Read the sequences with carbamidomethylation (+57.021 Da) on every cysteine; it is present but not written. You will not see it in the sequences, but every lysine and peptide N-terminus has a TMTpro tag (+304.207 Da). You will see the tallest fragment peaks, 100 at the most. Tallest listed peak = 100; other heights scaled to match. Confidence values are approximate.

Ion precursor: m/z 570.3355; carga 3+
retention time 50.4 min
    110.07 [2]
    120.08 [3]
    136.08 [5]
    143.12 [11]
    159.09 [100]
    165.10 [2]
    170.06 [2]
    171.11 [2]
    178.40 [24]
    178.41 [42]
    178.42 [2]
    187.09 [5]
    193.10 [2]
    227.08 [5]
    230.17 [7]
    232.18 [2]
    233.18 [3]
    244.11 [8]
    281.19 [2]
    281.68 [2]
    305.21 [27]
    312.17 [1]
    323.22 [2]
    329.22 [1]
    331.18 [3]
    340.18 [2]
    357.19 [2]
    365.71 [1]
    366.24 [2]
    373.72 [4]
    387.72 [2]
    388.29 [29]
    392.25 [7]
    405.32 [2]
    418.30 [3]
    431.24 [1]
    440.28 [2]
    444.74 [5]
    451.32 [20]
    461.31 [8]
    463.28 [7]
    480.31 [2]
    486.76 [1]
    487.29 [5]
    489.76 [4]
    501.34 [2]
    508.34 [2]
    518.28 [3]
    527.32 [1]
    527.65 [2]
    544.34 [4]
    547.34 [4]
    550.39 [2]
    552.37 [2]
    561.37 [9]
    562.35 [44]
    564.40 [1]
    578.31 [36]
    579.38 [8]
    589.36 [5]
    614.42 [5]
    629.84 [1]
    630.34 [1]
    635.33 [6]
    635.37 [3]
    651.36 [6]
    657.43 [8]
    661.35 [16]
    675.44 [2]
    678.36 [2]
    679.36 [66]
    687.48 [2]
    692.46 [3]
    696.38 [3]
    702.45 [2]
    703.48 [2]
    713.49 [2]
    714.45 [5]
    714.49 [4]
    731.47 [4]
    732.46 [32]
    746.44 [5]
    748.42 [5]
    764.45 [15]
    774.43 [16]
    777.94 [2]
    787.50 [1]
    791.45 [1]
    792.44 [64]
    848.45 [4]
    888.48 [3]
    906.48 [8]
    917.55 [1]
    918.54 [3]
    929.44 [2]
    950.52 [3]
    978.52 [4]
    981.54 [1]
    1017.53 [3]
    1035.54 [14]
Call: unidentified
Measured neutral mass: 1707.985 Da

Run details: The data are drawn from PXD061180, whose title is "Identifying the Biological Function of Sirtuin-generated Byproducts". Sampled organism(s): Homo sapiens. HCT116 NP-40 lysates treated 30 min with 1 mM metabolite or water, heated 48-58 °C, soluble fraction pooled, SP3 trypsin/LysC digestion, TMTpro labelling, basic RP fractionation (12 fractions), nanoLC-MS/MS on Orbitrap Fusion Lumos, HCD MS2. Experimental condition: strain: HCT116; material: cell lysate; extract: soluble fraction after 48-58 °C heat gradient; multiplexed treatments: water control, O-acetyl-ADP-ribose, ADP-ribose, nicotinamide, NAD, AMP (1 mM each). The digest was prepared with trypsin. Which instrument and fragmentation? Orbitrap Fusion Lumos and HCD.